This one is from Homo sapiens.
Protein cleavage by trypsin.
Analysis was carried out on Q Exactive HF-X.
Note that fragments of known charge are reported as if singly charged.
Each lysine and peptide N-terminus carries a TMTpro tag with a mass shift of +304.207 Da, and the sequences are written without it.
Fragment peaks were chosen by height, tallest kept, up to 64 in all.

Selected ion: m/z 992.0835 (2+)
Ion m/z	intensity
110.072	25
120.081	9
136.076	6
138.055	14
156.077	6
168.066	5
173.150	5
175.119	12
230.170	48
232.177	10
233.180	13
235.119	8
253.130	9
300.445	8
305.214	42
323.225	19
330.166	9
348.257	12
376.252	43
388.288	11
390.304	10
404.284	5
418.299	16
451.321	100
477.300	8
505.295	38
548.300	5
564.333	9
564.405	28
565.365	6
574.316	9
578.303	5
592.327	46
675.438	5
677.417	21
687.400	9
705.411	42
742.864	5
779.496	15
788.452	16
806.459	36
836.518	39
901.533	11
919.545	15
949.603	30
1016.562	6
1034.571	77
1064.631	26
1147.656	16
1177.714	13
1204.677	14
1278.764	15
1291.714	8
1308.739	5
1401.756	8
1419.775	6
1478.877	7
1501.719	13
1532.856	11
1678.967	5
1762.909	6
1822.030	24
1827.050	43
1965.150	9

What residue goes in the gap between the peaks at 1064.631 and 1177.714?
The peaks are 113.083 apart, matching leucine or isoleucine (L/I) with residue mass 113.084.

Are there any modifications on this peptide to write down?
Negative.

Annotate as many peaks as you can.
y1 at 451.321; y2 at 564.405; y4 at 779.496; y5 at 836.518; y6 at 949.603; y7 at 1064.631; y8 at 1177.714; y9 at 1278.764; y11 at 1478.877; b1 at 376.252; b2 at 505.295; b3 at 592.327; b4 at 705.411; b5 at 806.459; b6 at 919.545; b7 at 1034.571; b8 at 1147.656; b9 at 1204.677; b10 at 1291.714; b11 at 1419.775; b12 at 1532.856; y3-NH3 at 675.438; b3-H2O at 574.316; b4-H2O at 687.400; b5-H2O at 788.452; b6-H2O at 901.533; b7-H2O at 1016.562; b11-H2O at 1401.756; a1 at 348.257; a2 at 477.300; a3 at 564.333; a4 at 677.417; internal-ESI at 330.166; cleaved tag at 305.214

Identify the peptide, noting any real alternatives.
  AESITLDLGSQIK [0.99]

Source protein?
Tumor necrosis factor alpha-induced protein 2 (TNFAIP2, Q03169), residues 375 to 387.

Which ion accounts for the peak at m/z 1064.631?
Peak m/z 1064.631 -> y7: the last 7 residues (DLGSQIK), charge 1+.